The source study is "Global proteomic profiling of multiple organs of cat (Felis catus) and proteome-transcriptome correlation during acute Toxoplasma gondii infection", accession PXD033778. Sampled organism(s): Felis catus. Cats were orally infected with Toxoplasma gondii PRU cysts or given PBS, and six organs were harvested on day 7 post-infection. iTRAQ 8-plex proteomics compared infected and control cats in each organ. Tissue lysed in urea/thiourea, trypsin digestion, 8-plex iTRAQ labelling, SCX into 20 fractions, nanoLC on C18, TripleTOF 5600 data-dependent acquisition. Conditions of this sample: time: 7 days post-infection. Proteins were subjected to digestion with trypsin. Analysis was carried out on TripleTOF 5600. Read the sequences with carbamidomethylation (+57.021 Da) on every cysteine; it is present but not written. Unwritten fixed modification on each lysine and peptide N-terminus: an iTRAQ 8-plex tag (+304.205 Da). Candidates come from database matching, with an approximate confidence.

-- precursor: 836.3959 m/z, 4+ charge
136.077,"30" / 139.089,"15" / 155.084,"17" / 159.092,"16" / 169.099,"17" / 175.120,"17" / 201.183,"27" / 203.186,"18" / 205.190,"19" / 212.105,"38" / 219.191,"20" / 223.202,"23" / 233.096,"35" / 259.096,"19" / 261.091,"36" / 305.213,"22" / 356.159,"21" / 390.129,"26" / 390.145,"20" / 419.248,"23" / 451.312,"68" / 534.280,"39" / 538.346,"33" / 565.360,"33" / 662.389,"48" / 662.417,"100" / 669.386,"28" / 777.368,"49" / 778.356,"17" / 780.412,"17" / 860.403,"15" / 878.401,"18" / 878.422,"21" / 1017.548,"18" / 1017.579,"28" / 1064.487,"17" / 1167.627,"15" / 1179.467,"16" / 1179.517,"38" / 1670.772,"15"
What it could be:
1. NDQDTWDYTNPNLSGQGDPGSNPNK (prob. 0.90)
Calculated mass: 3341.5646 Da
Precursor mass error: -3.0 ppm
Cleavages seen: 10 of 24
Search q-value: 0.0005
From protein: RRM domain-containing protein (HNRNPL, A0ABI8AAC1)
Observed mass: 3341.554 Da
Interpreted peaks: {"y1": 451.312, "y2": 565.360, "y3": 662.417, "y7": 1017.548, "b1": 419.248, "b2": 534.280, "b4": 777.368, "b5": 878.422, "b6": 1064.487, "b7": 1179.517, "b5-H2O": 860.403, "imm Y": 136.077, "imm W": 159.092, "tag ion": 305.213}